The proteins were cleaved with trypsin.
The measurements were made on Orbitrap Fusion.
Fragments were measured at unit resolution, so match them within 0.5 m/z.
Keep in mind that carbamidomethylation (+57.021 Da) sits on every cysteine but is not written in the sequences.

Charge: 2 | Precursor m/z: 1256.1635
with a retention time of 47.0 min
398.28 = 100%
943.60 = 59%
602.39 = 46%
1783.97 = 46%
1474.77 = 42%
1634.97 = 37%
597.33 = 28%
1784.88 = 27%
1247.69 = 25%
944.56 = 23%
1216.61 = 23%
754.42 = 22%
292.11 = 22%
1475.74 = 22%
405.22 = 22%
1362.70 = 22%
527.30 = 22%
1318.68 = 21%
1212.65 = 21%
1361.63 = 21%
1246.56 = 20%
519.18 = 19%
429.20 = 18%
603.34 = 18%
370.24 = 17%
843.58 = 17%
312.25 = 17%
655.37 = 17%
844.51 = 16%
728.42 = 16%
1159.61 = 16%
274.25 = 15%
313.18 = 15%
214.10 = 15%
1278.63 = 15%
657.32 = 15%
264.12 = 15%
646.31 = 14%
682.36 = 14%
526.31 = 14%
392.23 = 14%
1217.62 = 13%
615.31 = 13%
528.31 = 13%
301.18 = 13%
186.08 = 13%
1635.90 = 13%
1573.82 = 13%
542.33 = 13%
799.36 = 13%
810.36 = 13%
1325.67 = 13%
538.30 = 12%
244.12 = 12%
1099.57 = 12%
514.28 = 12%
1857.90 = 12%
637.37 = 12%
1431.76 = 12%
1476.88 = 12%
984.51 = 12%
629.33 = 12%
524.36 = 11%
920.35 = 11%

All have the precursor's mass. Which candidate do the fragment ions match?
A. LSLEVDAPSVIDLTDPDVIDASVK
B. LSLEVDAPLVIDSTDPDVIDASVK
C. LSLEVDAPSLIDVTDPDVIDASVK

B.

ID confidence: 99%
Assignments: 943.60 (y_9), 1783.97 (y_17), 1474.77 (y_14), 1784.88 (y_17 isotope), 944.56 (y_9 isotope), 1475.74 (y_14 isotope), 1362.70 (y_13 isotope), 1361.63 (y_13), 1246.56 (y_12), 519.18 (y_5), 728.42 (b_7), 1159.61 (y_11), 657.32 (b_6), 615.31 (y_6-NH3), 1573.82 (y_15), 542.33 (b_5), 1099.57 (y_21++), 514.28 (a_5), 629.33 (a_6), 524.36 (b_5-H2O)